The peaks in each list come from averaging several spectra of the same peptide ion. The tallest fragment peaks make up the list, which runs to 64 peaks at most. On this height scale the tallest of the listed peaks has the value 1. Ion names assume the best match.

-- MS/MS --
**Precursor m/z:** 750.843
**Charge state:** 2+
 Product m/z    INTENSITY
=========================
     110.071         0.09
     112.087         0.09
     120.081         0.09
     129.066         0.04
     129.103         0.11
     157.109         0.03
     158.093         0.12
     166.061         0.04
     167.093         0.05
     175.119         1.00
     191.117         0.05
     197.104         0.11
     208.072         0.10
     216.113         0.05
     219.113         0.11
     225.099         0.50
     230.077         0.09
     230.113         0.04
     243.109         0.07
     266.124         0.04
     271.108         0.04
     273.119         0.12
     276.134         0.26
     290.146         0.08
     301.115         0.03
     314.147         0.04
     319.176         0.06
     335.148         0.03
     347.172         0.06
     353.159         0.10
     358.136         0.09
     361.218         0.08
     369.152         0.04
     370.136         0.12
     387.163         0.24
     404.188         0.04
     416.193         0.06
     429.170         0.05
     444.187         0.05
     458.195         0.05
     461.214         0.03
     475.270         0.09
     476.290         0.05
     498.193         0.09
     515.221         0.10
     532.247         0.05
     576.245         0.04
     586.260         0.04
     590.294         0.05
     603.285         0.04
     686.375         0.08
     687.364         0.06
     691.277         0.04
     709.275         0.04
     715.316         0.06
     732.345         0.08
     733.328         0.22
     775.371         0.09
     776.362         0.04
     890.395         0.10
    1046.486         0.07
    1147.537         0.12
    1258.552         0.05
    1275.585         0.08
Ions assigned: 175.119 -> y1+ +R; 361.218 -> y3+ +SV; 775.371 -> y7+; 225.099 -> b2+ +SH; 353.159 -> b3+ +Q; 157.109 -> y1-H2O+; 158.093 -> y1-NH3+; 335.148 -> b3-H2O+; 197.104 -> a2+; 273.119 -> QSG internal; 301.115 -> GEN internal; 358.136 -> ENN internal; 110.071 -> imm H; 112.087 -> imm R-NH3; 776.362 -> y7+ isotope
Likeliest peptide: SHQSGVS[+43.0058]GENNSVR [90%]
Monoisotopic mass: 1499.6713 Da | Explained intensity: 41% | Order taken from the database: S1-H2, S4-S7, G8-N11, S12-V13

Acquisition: Source organism: Escherichia coli. Fragmentation mode: HCD.